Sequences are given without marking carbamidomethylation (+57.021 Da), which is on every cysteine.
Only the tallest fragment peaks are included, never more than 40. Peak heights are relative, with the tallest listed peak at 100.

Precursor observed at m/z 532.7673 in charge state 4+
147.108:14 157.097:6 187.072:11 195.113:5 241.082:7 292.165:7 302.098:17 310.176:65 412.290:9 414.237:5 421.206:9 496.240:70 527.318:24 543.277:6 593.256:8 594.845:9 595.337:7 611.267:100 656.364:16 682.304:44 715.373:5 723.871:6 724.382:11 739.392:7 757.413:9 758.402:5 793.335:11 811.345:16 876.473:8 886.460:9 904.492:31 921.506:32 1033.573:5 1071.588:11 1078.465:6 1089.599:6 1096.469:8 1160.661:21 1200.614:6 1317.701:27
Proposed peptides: {"KLGLDETFKGVEEADGEYK": 0.99}
PTMs: none
Explained intensity: 81%
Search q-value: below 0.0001
Organism: Sordaria macrospora
Order not fixed by the main ion series: K1-L4, G16-E17, Y18-K19
Fragment matches: internal GV 157.097, internal AD 187.072, y2-H2O 292.165, internal DGE 302.098, y2 310.176, b4 412.290, internal KGVE 414.237, y3-H2O 421.206, y4 496.240, b5 527.318, y5-H2O 593.256, b11^2 594.845, y5 611.267, b6 656.364, y6 682.304, b13-NH3^2 715.373, b13^2 723.871, b7-H2O 739.392, b7 757.413, y7-H2O 793.335, y7 811.345, b8-H2O 886.460, b8 904.492, b10-H2O 1071.588, y10-H2O 1078.465, b10 1089.599, y10 1096.469, b12 1317.701

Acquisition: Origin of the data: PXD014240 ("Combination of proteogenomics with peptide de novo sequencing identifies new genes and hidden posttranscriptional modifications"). Sampled organism(s): Sordaria macrospora. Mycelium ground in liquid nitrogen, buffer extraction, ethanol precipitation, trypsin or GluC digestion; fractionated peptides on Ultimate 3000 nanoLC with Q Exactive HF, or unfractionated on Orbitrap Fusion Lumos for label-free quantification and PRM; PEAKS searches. Sample details: strain: R19027 (wild type); genotype: wild type; genome: PRJNA391581; material: mycelium; time: 7 days; medium: BMM liquid medium; method: trypsin digestion, pH 8. enzyme=trypsin.